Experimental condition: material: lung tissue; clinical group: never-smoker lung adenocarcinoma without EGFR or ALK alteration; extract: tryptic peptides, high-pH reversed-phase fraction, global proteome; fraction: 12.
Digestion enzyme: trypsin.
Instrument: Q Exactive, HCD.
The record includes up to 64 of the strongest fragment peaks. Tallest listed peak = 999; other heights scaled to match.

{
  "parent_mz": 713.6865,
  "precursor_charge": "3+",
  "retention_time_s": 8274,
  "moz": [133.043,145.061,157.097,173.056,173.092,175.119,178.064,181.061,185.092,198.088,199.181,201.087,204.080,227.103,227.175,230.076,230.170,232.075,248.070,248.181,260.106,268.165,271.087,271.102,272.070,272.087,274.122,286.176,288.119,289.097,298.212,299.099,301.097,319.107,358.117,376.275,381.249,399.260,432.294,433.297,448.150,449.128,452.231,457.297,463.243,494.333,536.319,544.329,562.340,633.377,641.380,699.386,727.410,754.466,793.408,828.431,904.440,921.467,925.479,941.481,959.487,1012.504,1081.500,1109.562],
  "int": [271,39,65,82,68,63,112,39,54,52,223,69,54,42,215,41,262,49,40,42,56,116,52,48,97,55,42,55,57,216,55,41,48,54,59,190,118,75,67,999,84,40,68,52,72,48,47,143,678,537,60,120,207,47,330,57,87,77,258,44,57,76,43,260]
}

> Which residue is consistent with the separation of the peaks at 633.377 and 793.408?
The step is 160.031; cysteine (C) with carbamidomethylation has residue mass 160.031 and matches it.

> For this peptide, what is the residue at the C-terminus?
Lysine, symbol K.

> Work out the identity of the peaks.
m/z 376.275: y1
m/z 433.297: y2
m/z 562.340: y3
m/z 633.377: y4
m/z 793.408: y5
m/z 921.467: y6
m/z 1081.500: y7
m/z 227.175: b2
m/z 298.212: b3
m/z 399.260: b4
m/z 959.487: b9
m/z 544.329: y3-H2O
m/z 904.440: y6-NH3
m/z 452.231: y6-H2O^2+
m/z 381.249: b4-H2O
m/z 494.333: b5-H2O
m/z 941.481: b9-H2O
m/z 199.181: a2
m/z 173.092: internal-AT
m/z 201.087: internal-AE
m/z 204.080: internal-C[+57.0215]A-CO
m/z 232.075: internal-C[+57.0215]A
m/z 248.070: internal-C[+57.0215]S
m/z 260.106: internal-VC[+57.0215]
m/z 268.165: internal-LAT-H2O
m/z 274.122: internal-LC[+57.0215]
m/z 286.176: internal-LAT
m/z 288.119: internal-SAE
m/z 289.097: internal-C[+57.0215]Q
m/z 301.097: internal-C[+57.0215]SA-H2O
m/z 319.107: internal-C[+57.0215]SA
m/z 448.150: internal-C[+57.0215]SAE
m/z 449.128: internal-C[+57.0215]QC[+57.0215]
m/z 133.043: imm C(cam)
m/z 230.170: tag ion

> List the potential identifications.
LLATLC[+57.0215]SAEVC[+57.0215]QC[+57.0215]AEGK[+229.1629]
Estimated confidence: almost certain, 99%

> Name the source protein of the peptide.
Complement C4-A (C4A, P0C0L4), residues 1578 to 1594; it is shared, with other genes numbering 1.